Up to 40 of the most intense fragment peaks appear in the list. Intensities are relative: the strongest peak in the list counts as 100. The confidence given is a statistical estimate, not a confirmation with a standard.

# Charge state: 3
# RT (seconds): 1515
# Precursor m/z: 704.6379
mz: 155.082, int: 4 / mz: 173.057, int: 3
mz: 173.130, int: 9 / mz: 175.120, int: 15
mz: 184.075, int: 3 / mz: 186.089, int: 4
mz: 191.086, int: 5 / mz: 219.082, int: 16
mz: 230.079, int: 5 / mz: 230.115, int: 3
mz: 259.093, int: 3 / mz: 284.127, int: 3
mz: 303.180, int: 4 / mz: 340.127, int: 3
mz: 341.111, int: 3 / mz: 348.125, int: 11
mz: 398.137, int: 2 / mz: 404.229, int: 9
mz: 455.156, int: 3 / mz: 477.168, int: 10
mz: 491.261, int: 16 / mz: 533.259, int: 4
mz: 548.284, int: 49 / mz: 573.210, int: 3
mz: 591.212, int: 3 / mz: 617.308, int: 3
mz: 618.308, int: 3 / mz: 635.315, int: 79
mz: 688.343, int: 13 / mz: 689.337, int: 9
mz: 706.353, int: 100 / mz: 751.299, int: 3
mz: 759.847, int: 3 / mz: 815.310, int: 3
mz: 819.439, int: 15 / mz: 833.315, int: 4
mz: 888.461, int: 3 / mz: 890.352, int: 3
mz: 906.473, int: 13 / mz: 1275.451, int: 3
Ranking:
  M[Oxidation]AEEGGGGQGDGGSSLASGSTQR - firm, 99%
Mods: oxidation on M1 | Precursor error: +4.6 ppm | Share of listed intensity explained: 88% | Bond coverage: 14 of 22 | Source protein: F-box only protein 28 (FBXO28, Q9NVF7) | Protein's organism: Homo sapiens | Order not fixed by the main ion series: M1-A2, G7-Q9, G10-S14
Fragment matches: 175.120 is y1, 303.180 is y2, 404.229 is y3, 491.261 is y4, 548.284 is y5, 635.315 is y6, 706.353 is y7, 819.439 is y8, 906.473 is y9, 219.082 is b2, 348.125 is b3, 477.168 is b4, 591.212 is b6, 833.315 is b9, 617.308 is y6-18, 688.343 is y7-18, 888.461 is y9-18, 155.082 is b2-64, 284.127 is b3-64, 815.310 is b9-18, 191.086 is a2, 173.057 is int(GD), 186.089 is int(GQ), 230.079 is int(GDG), 230.115 is int(TQ), 259.093 is int(EE)

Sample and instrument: Biological source: Homo sapiens. Digest: trypsin. Precursor fragmentation: HCD.